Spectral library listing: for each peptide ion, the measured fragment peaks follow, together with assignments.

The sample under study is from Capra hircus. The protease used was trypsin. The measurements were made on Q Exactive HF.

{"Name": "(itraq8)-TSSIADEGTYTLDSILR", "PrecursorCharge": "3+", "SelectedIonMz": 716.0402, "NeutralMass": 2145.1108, "Mz": [102.055, 110.072, 130.116, 131.744, 136.076, 147.109, 159.077, 171.441, 171.491, 175.119, 187.073, 201.124, 201.181, 203.184, 212.104, 219.191, 221.195, 227.417, 245.077, 264.272, 271.176, 280.784, 298.792, 372.418, 384.282, 388.814, 406.258, 475.281, 488.320, 560.371, 562.313, 580.320, 603.351, 693.406, 764.456, 768.266, 817.476, 826.159, 879.469, 980.535, 1138.633, 1914.759], "intensity": [0.37, 0.24, 0.13, 0.13, 1.00, 0.17, 0.21, 0.29, 0.16, 0.74, 0.19, 0.17, 0.16, 0.24, 0.14, 0.28, 0.18, 0.61, 0.21, 0.14, 0.16, 0.13, 0.16, 0.14, 0.15, 0.16, 0.26, 0.17, 0.55, 0.13, 0.47, 0.62, 0.32, 0.33, 0.21, 0.14, 0.49, 0.15, 0.28, 0.30, 0.20, 0.15], "assignment": ["immonium E", "", "", "", "immonium Y", "", "int GT", "", "", "y1+", "int AD", "int SI", "", "", "", "", "", "", "int DE", "", "y2-NH3+", "", "", "", "", "", "b1+", "b2-H2O+", "y4+", "", "b3-H2O+", "b3+", "y5+", "b4+", "b5+", "", "y7+", "", "b6+", "y8+", "y10+", ""]}
Probability correct: 0.99

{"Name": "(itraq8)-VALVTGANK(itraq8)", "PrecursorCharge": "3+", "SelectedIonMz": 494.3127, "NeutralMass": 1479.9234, "Mz": [101.071, 129.066, 129.103, 131.082, 133.061, 139.087, 141.066, 141.091, 141.104, 143.104, 143.109, 145.100, 147.109, 149.117, 153.108, 157.097, 157.134, 159.076, 159.104, 163.111, 171.301, 173.129, 183.113, 185.165, 201.124, 201.182, 203.183, 205.191, 219.192, 221.194, 223.202, 230.113, 238.162, 240.135, 283.181, 294.704, 296.104, 304.221, 305.209, 328.140, 330.149, 376.285, 388.283, 394.760, 400.271, 404.277, 414.269, 447.320, 451.314, 461.298, 474.313, 475.314, 477.327, 548.333, 560.405, 565.357, 587.404, 588.398, 636.394, 659.474, 687.469, 693.419, 794.468, 845.542], "intensity": [0.07, 0.04, 0.02, 0.04, 0.01, 0.03, 0.04, 0.08, 0.03, 0.04, 0.04, 0.10, 0.15, 0.03, 0.07, 0.02, 0.02, 0.16, 0.03, 0.03, 0.02, 0.02, 0.05, 0.01, 0.03, 0.12, 0.12, 0.04, 0.10, 0.09, 0.04, 0.04, 0.03, 0.02, 0.02, 0.02, 0.02, 0.03, 0.18, 0.02, 0.03, 0.06, 0.03, 0.02, 0.01, 0.50, 0.02, 0.05, 0.19, 0.04, 0.02, 1.00, 0.02, 0.04, 0.10, 0.14, 0.02, 0.62, 0.04, 0.03, 0.09, 0.09, 0.05, 0.02], "assignment": ["int GA-CO", "int GA", "", "int TG-CO", "", "", "int TG-H2O", "", "", "", "", "", "", "", "", "", "", "int TG", "", "", "", "", "", "", "", "", "", "", "", "", "", "int TGA", "", "", "y2++", "", "", "", "whole tag", "", "", "a1+", "", "", "", "b1+", "", "a2+", "y1+", "", "", "b2+", "", "y2-NH3+", "a3+", "y2+", "", "b3+", "y3+", "a4+", "b4+", "y4+", "y5+", "b6+"]}
Probability correct: 0.99